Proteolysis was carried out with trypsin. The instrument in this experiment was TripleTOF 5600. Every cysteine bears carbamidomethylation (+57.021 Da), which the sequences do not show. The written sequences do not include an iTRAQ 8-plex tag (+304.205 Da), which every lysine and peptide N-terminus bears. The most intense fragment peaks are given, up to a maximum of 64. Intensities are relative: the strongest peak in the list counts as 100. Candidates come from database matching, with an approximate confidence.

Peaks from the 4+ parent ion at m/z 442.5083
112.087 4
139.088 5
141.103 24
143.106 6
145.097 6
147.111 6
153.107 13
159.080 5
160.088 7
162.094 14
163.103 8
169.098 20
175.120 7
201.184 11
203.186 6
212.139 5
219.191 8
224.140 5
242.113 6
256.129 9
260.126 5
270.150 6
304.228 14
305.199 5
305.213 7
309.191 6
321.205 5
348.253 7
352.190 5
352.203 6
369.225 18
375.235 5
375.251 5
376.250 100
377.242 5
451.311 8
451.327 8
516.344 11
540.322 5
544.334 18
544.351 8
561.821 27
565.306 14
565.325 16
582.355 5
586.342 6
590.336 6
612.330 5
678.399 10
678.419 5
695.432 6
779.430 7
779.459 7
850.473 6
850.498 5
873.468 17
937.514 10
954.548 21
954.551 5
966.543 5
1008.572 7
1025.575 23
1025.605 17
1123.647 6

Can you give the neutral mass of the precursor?
1766.004 Da, where the mass equals 4 times (m/z − 1.00728).

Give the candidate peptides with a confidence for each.
APATPASATLGRPPR - near certain

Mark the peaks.
112.087 imm(R-NH3)
141.103 int(PA-CO)
169.098 int(PA)
175.120 y1
242.113 int(SAT-H2O)
256.129 int(PAS)
260.126 int(SAT)
305.213 whole tag
348.253 a1
352.203 y3-NH3
369.225 y3
376.250 b1
516.344 a3
544.334 b3
561.821 y11++
565.325 y5-NH3
582.355 y5
678.399 y6-NH3
695.432 y6
779.459 y7-NH3
850.498 y8-NH3
937.514 y9-NH3
954.548 y9
1008.572 y10-NH3
1025.575 y10

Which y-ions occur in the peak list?
y1, y3, y5, y6, y9, y10 and y11.

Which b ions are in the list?
b1 and b3.

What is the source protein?
SH3 domain-containing protein (ABI3, A0ABI8A5P4), residues 192 to 206.